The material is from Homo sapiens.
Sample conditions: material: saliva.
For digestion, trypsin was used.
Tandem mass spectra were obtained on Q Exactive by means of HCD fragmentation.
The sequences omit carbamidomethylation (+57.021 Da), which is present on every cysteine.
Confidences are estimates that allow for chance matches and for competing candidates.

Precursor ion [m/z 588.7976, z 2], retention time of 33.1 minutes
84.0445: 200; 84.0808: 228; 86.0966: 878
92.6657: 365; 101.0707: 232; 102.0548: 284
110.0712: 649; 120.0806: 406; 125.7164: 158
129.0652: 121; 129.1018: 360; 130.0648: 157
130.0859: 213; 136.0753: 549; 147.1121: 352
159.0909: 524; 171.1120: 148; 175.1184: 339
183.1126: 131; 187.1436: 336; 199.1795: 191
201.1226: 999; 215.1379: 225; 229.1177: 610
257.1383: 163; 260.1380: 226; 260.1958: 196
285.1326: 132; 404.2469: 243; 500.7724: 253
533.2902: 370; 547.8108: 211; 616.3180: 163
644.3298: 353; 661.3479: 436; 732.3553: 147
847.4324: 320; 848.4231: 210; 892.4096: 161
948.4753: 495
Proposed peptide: VETWQEGSLK, very strong, 99%
Mods: none | Chemical formula: C52H81N13O18 | Matched intensity: 54% | Protein's organism: Homo sapiens | Measured neutral mass: 1175.581 Da | Specificity: one end was not made by the enzyme | Stretches of unproven order: V1-E2, G7-S8
Peak identities:
* 147.1121 = y1
* 260.1958 = y2
* 404.2469 = y4
* 533.2902 = y5
* 661.3479 = y6
* 847.4324 = y7
* 948.4753 = y8
* 229.1177 = b2
* 129.1018 = y1-H2O
* 130.0859 = y1-NH3
* 201.1226 = a2
* 84.0445 = Imm-E-H2O
* 84.0808 = Imm-K-NH3
* 86.0966 = Imm-L/I
* 101.0707 = Imm-Q
* 102.0548 = Imm-E
* 159.0909 = Imm-W